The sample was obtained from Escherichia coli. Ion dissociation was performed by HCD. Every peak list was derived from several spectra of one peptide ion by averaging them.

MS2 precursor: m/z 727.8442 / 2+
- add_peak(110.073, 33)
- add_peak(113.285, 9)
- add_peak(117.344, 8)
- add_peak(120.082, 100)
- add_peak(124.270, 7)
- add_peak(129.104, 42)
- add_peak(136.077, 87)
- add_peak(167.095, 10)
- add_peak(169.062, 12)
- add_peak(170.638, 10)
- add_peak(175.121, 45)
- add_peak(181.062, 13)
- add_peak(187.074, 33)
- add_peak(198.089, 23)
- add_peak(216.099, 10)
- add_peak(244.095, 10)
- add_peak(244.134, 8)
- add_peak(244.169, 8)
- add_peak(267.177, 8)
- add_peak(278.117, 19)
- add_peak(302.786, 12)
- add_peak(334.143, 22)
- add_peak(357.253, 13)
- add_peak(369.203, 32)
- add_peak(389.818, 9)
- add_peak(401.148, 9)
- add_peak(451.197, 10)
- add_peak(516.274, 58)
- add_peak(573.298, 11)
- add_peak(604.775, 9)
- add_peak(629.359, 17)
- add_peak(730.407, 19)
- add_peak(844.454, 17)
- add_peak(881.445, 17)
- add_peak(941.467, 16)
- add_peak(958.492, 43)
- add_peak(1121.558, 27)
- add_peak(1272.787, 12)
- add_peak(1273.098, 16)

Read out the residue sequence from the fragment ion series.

With a charge of 2+, the precursor at m/z 727.8442 amounts to 1453.674 Da as a neutral molecule.

y series from the C-terminal end, starting value H2O + H+ (19.018):
y1 175.121: +156.103 = R
y(n) 369.203: +194.082 = a gap, perhaps G + H
y(n) 516.274: +147.071 = F
y(n) 629.359: +113.085 = L/I
y(n) 730.407: +101.048 = T
y(n) 844.454: +114.047 = N
y(n) 958.492: +114.038 = N
y(n) 1121.558: +163.066 = Y
Difference between MH+ and the last y ion: 333.12 = a gap, perhaps M(+15.99) + W

Reading from the N-terminal end, the b series starts at a proton (1.007):
b(n) 187.074: +186.067 = a gap, perhaps W, or A + D, or E + G
b(n) 334.143: +147.069 = F

So far the sequence reads [186.067 Da]FYNNTLF[194.082 Da]R, with masses in place of the unread parts. L stands for leucine or isoleucine, which have the same mass.

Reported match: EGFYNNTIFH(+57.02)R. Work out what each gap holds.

EG weighs 186.064, for the gap of 186.067.
H(+57.02) weighs 194.080, for the gap of 194.082.
Whole peptide: calculated 1453.674 Da, measured 1453.674.

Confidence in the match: firm
What each peak is: 120.08 (F immonium); 136.08 (Y immonium); 516.27 (y3); 175.12 (y1); 958.49 (y7); 187.07 (b2); 110.07 (H immonium); 369.20 (y2); 1121.56 (y8); 198.09 (int NT-18); 334.14 (b3); 278.12 (int YN); 730.41 (y5); 844.45 (y6); 629.36 (y4); 941.47 (y7-17); 169.06 (b2-18); 216.10 (int NT)